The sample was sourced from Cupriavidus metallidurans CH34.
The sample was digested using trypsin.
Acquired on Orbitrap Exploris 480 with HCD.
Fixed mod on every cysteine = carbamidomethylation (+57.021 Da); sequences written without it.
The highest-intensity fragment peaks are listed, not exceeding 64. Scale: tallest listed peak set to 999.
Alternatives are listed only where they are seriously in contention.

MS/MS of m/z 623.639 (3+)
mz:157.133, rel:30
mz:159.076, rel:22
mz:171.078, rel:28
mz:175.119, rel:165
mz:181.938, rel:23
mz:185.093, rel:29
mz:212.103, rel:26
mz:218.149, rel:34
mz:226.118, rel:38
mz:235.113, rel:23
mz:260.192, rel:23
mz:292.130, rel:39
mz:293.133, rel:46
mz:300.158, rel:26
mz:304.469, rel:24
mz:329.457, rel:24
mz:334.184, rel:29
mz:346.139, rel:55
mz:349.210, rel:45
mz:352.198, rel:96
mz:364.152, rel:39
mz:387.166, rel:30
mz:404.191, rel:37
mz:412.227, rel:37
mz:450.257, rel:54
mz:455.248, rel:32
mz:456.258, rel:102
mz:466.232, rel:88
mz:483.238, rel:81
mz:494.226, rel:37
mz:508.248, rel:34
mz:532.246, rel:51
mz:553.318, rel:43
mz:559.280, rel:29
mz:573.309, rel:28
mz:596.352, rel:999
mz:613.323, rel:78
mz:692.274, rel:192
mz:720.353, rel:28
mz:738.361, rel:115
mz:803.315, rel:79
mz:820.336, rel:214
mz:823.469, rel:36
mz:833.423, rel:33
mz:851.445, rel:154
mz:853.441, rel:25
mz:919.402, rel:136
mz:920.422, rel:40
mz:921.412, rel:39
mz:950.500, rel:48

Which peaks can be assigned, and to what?
| m/z | ion |
|---|---|
| 175.12 | y1 +R |
| 404.19 | y3 +ND |
| 532.25 | y4 +Q |
| 692.27 | y5 +C |
| 820.34 | y6 +Q |
| 919.40 | y7 +V |
| 352.20 | b3 +ITH |
| 483.24 | b4 +M |
| 738.36 | b7 +PTG |
| 851.45 | b8 +I |
| 387.17 | y3-17 |
| 803.32 | y6-17 |
| 334.18 | b3-18 |
| 720.35 | b7-18 |

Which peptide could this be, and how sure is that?
ITHMPTGIVVQCQNDR 0.99

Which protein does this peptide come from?
Peptide chain release factor 2 (prfB, Q1LPK4), residues 255 to 270.